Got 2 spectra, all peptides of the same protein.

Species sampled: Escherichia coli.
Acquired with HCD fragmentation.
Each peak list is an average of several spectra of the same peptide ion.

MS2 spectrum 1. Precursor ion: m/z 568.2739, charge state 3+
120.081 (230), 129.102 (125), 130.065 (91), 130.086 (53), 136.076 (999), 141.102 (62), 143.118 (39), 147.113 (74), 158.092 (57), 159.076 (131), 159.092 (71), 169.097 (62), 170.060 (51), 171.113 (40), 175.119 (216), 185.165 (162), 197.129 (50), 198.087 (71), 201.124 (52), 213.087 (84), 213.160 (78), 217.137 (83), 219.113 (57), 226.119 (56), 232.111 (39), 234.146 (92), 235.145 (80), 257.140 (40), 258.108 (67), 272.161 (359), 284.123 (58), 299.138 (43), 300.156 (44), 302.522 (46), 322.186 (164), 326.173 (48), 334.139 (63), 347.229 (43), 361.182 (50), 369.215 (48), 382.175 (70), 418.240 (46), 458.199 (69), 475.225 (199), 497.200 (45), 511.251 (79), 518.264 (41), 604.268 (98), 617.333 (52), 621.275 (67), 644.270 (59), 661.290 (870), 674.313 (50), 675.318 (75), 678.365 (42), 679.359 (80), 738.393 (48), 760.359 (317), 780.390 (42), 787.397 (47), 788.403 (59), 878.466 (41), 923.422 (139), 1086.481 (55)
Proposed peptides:
* VLADAFYYVGENGER (prob. 99%)
Fragment ions:
Imm-F	120.081
Imm-Y	136.076
y1-NH3	158.092
y1	175.119
a2	185.165
b2	213.160
internal AF	219.113
internal ADA	258.108
internal LAD	300.156
internal DAF	334.139
y3	361.182
internal AFY	382.175
y4-NH3	458.199
y4	475.225
internal DAFY	497.200
y5	604.268
b6	617.333
y6-NH3	644.270
y6	661.290
y7	760.359
b7	780.390
y8	923.422
y9	1086.481

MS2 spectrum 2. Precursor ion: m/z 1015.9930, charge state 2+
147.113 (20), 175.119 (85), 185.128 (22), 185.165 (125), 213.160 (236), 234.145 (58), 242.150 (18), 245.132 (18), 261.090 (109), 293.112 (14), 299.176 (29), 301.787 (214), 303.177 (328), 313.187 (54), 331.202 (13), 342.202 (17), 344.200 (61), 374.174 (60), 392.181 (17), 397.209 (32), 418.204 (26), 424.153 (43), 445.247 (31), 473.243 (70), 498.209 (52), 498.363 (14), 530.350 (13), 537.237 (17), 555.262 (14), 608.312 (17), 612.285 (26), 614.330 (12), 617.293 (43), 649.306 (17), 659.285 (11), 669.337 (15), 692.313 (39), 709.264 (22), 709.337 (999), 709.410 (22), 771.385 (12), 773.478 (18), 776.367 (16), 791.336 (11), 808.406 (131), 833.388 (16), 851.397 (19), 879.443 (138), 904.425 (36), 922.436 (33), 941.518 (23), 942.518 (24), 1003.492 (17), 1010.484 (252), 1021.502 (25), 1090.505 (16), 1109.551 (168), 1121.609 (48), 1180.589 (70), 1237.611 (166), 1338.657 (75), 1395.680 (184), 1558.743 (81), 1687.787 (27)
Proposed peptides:
* VLMEYGTGAVMAVPGHDQR (prob. 99%)
Fragment ions:
y1	175.119
a2	185.165
b2	213.160
internal LM	245.132
internal ME	261.090
internal EY	293.112
y2	303.177
b3	344.200
internal LME	374.174
y3	418.204
internal MEY	424.153
a4	445.247
b4	473.243
internal LMEY	537.237
y4	555.262
y5	612.285
y6-NH3	692.313
y6	709.337
b7-H2O	776.367
y7	808.406
b8-H2O	833.388
b8	851.397
y8	879.443
b9-H2O	904.425
b9	922.436
b10-H2O	1003.492
y9	1010.484
b10	1021.502
y10	1109.551
y11	1180.589
y12	1237.611
y13	1338.657
y14	1395.680
y15	1558.743
y16	1687.787

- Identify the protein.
  Leucine--tRNA ligase (leuS, P07813).

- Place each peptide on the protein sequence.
  VLMEYGTGAVMAVPGHDQR (326-344), VLADAFYYVGENGER (569-583).

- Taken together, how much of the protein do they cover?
  Coverage = 34/860 residues = 4%.